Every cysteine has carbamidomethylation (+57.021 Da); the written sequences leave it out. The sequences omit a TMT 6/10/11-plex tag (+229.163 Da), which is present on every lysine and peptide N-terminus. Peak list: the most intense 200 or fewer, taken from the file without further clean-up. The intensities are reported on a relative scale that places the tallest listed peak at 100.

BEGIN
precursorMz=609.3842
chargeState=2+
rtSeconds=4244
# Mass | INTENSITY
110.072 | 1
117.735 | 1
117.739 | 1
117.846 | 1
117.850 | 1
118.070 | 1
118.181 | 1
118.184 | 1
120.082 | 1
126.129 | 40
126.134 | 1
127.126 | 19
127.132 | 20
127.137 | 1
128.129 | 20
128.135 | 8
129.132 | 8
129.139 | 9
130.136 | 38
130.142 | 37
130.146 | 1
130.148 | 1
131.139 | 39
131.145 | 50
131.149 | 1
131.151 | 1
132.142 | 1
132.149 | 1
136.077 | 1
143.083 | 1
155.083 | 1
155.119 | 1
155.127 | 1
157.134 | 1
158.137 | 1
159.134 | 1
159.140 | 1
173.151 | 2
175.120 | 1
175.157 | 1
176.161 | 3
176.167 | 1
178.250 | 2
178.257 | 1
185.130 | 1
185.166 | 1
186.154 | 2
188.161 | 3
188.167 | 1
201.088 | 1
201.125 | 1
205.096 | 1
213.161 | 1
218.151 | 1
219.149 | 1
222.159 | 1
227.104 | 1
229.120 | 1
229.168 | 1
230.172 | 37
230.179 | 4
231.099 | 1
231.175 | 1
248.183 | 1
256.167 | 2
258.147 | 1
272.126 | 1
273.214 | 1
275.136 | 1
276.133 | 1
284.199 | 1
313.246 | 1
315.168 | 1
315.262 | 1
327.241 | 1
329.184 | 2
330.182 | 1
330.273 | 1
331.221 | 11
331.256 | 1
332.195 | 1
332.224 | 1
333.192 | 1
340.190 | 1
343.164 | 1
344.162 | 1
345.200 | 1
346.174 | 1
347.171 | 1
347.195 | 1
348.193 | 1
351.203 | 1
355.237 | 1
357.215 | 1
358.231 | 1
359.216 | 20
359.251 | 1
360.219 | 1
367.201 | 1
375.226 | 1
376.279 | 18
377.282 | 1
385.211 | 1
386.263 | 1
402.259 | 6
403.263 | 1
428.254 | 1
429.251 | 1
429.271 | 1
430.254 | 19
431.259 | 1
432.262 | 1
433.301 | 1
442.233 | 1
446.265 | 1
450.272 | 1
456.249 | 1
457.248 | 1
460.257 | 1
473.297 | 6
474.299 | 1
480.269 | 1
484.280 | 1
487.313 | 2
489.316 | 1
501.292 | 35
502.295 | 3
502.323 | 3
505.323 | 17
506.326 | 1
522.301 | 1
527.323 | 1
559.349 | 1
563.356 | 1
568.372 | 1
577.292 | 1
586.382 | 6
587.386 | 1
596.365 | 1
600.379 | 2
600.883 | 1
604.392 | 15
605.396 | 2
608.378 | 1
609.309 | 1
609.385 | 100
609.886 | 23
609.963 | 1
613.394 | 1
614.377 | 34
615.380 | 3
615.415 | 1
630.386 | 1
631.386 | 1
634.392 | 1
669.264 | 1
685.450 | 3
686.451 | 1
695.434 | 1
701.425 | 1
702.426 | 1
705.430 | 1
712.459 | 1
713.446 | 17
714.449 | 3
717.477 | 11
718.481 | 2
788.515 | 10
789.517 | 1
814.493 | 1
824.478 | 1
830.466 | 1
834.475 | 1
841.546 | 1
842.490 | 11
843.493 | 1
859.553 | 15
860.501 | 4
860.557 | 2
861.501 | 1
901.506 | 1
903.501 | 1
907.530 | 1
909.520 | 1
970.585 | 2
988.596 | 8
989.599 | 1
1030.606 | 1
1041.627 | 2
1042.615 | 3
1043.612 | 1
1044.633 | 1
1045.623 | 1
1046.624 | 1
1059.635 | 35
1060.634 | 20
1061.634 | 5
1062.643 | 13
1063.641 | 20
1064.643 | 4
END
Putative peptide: EAALVEK (almost certain)
Mods: only the fixed ones
Theoretical neutral mass: 1216.7433 Da
Mass error: +8.7 ppm
Matched intensity: 79%
Bond coverage: 6 of 6
Protein's organism: Desulfitobacterium hafniense
Precursor neutral mass: 1216.754 Da
Residues whose order the peaks leave open: none
Identified fragments: y1 at 376.279, y2 at 505.323, y3 at 604.392, y4 at 717.477, y5 at 788.515, y6 at 859.553, b1 at 359.216, b2 at 430.254, b3 at 501.292, b4 at 614.377, b5 at 713.446, b6 at 842.490, y1-NH3 at 359.251, y2-H2O at 487.313, y3-H2O at 586.382, y6-H2O at 841.546, b4-H2O at 596.365, b5-H2O at 695.434, b6-H2O at 824.478, a1 at 331.221, a2 at 402.259, a3 at 473.297, a5 at 685.450, a6 at 814.493, parent-H2O^2 at 600.379, parent^2 at 609.385, internal AA at 143.083, internal AL-CO at 157.134, internal AL at 185.130, internal LV-CO at 185.166, internal VE-CO at 201.125, internal LV at 213.161, internal VE at 229.120, internal AAL at 256.167, internal ALV at 284.199, internal AALV at 355.237, tag ion at 230.172, reporter ion at 126.129, reporter ion at 126.134, reporter ion at 127.126, reporter ion at 127.132, reporter ion at 127.137, reporter ion at 128.129, reporter ion at 128.135, reporter ion at 129.132, reporter ion at 129.139, reporter ion at 130.136, reporter ion at 130.142, reporter ion at 130.146, reporter ion at 130.148, reporter ion at 131.139, reporter ion at 131.145, reporter ion at 131.149, reporter ion at 131.151, tag ion+i at 231.175, a1+i at 332.224, b1+i at 360.219, y1+i at 377.282, a2+i at 403.263, b2+i at 431.259, b2+2i at 432.262, a3+i at 474.299, b3+i at 502.295, y2+i at 506.326, y3-H2O+i at 587.386, parent-H2O^2+i at 600.883, y3+i at 605.396, parent^2+i at 609.886, b4+i at 615.380, a5+i at 686.451, b5+i at 714.449, y4+i at 718.481, y5+i at 789.517, b6+i at 843.493, y6+i at 860.557

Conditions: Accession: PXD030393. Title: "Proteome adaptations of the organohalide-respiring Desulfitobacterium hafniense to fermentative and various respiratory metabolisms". Origin (species): Desulfitobacterium hafniense DCB-2. Sample details: strain: DCB-2; material: cells; extract: OFF-Gel peptide fraction; fraction: 01. Protein cleavage by trypsin. Recorded with HCD fragmentation (instrument: Orbitrap Fusion Lumos).